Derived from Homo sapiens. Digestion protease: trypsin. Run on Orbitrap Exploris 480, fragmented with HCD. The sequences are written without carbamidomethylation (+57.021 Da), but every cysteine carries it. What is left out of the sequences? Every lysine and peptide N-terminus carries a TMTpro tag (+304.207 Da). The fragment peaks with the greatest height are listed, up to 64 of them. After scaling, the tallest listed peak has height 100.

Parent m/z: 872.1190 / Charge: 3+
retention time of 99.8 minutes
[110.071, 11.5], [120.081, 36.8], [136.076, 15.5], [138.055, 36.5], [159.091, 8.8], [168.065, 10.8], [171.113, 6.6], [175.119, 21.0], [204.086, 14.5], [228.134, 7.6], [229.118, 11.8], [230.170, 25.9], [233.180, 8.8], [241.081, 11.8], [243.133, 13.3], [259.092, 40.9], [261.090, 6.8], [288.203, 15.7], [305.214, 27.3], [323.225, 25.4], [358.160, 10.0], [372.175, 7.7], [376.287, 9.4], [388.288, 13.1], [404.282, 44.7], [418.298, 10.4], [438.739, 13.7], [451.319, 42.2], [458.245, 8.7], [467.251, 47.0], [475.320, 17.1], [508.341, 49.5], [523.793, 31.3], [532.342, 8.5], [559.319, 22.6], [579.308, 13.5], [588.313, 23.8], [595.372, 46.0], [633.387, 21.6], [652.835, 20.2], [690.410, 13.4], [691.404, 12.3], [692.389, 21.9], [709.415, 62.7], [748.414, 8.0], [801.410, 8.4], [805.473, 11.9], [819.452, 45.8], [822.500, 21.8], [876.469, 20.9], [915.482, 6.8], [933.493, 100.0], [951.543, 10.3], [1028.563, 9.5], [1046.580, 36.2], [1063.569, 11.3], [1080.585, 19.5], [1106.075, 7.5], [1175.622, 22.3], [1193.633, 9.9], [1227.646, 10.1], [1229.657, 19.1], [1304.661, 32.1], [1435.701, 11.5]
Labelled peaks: 933.493: b8+, 709.415: y4+, 508.341: y2+, 595.372: y3+, 819.452: b6+, 404.282: b1+, 451.319: y1+, 259.092: internal EE, 1046.580: b9+, 1304.661: b11+, 305.214: whole tag, 1175.622: b10+, 692.389: y4-NH3+, 822.500: y5+, 633.387: b4+, 876.469: b7+, 1080.585: y7+, 475.320: b2+, 690.410: b5+, 243.133: internal LE, 691.404: y4-H2O+, 805.473: y5-NH3+, 229.118: internal VE, 241.081: internal EE-H2O, 1435.701: b12+, 951.543: y6+, 358.160: internal VEE, 1028.563: b9-H2O+, 376.287: a1+, 532.342: b3+, 372.175: internal LEE, 228.134: internal LN, 915.482: b8-H2O+, 261.090: internal EM, 171.113: internal GL
Peptide matches: {"VAGTGEGGLEEMVEELNSGK": "99%"}
Mods: only the fixed ones
Calculated monoisotopic mass: 2613.3453 Da
Matched intensity: 62%
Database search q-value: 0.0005
Taxon: Homo sapiens
Order taken from the database: none